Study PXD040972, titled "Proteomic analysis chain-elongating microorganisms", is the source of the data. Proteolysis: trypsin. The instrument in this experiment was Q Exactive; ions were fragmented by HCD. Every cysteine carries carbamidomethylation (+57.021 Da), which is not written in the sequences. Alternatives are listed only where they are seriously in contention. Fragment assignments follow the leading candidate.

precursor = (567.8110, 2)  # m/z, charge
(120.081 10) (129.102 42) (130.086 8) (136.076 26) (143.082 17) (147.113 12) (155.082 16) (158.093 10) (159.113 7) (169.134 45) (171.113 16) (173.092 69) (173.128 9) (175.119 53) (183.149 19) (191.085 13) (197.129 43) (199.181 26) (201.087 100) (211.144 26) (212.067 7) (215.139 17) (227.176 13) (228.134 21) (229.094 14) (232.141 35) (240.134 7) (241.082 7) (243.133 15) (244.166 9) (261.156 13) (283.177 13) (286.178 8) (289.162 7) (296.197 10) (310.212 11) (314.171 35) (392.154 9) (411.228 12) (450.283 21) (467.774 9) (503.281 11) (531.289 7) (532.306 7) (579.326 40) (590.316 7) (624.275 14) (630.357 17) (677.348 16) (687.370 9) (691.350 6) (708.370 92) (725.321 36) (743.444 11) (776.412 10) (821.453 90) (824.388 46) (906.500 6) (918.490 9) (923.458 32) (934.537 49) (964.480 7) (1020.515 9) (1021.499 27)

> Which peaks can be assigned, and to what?
175.12 [y1+ +R], 450.28 [y3+ +FK], 579.33 [y4+ +E], 708.37 [y5+ +E], 821.45 [y6+ +I], 411.23 [y6++], 934.54 [y7+ +I], 467.77 [y7++], 201.09 [b2+ +AE], 314.17 [b3+ +I], 158.09 [y1-NH3+], 173.09 [a2+], 286.18 [a3+], 199.18 [int. II-CO], 215.14 [int. EI-CO], 227.18 [int. II], 243.13 [int. EI], 120.08 [immonium F]

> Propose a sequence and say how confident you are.
AEIIEEFKR
Conf.: 99%
Apparently also in the isolation window: LPVVTYNDGR (2+), giving 211.14 [b2+], 232.14 [y2+], 310.21 [b3+], 624.28 [y5+], 725.32 [y6+], 824.39 [y7+], 923.46 [y8+], 1020.52 [y9+]